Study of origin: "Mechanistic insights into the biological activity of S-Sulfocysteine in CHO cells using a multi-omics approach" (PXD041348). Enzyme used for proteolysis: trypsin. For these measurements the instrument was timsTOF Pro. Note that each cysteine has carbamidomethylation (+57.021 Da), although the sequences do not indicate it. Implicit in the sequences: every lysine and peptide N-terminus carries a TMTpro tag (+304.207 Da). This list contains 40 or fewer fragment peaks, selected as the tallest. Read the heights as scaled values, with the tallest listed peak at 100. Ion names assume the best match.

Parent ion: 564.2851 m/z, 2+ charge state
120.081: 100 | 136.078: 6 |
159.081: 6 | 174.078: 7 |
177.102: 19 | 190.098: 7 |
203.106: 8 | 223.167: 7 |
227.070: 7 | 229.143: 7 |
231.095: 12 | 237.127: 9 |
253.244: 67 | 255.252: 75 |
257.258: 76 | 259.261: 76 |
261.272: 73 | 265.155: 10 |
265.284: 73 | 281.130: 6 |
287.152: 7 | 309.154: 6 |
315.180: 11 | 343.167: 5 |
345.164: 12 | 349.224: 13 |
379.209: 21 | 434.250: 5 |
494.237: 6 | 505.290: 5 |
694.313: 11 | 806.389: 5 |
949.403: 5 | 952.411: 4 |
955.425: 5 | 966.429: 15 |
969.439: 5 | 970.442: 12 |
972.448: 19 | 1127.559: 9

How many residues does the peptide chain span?
7 residues in total.

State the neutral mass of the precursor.
Result 1126.556 Da; calc: (m/z − 1.00728) × 2.

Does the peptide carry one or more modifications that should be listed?
No modification to report.

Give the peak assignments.
Imm-F: 120.081
y3: 379.209
b1: 434.250
y4: 494.237
b2: 505.290
y6: 694.313
b5: 806.389
precursor: 1127.559

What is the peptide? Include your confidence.
1. EAEDGFR (very strong)

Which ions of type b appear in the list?
b1, b2 and b5.